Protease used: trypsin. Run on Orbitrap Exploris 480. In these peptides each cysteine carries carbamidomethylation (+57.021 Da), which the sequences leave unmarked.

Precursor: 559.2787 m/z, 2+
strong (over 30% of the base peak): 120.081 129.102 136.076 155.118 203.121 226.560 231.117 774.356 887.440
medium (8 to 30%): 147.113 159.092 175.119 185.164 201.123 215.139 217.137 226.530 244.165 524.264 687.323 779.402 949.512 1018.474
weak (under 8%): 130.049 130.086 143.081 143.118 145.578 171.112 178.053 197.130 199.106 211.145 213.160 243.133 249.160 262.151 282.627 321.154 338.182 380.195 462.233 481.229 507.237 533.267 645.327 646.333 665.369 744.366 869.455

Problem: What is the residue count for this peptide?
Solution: Number of residues: 8.

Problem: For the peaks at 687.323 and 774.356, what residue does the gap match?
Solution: The residue matching the gap of 87.033 is serine (S), residue mass 87.032.

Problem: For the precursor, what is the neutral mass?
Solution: Evaluating 2 × (m/z − 1.00728) gives 1116.543 Da.

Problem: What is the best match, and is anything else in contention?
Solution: VMISYWYR, probability 99%

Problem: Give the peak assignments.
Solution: 175.119: y1, 338.182: y2, 524.264: y3, 687.323: y4, 774.356: y5, 887.440: y6, 1018.474: y7, 231.117: b2, 321.154: y2-NH3, 507.237: y3-NH3, 203.121: a2, 201.123: internal-IS, 136.076: Y immonium, 159.092: W immonium

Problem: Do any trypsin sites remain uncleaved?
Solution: The peptide contains none.